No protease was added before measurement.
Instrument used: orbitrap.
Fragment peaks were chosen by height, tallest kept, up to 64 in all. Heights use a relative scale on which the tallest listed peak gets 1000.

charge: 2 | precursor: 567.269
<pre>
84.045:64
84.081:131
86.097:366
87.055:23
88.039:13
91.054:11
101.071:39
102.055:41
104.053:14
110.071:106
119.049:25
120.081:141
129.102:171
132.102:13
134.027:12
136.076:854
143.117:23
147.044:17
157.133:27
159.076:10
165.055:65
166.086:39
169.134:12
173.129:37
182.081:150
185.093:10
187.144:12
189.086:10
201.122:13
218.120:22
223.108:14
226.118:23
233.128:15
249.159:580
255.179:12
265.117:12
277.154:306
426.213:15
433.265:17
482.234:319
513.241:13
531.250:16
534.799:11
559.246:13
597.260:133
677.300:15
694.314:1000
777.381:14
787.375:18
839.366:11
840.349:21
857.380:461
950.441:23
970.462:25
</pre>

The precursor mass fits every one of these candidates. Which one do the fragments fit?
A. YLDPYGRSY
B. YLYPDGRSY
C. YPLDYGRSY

The answer is YLYPDGRSY, option B.

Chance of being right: 99%
Fragment ions: imm(L/I) = 86.097, imm(D) = 88.039, imm(Y) = 136.076, y1 = 182.081, a2 = 249.159, b2 = 277.154, y4 = 482.234, internal-PDGRS = 513.241, y5 = 597.260, y6 = 694.314, y7-H2O = 839.366, y7-NH3 = 840.349, y7 = 857.380, y8 = 970.462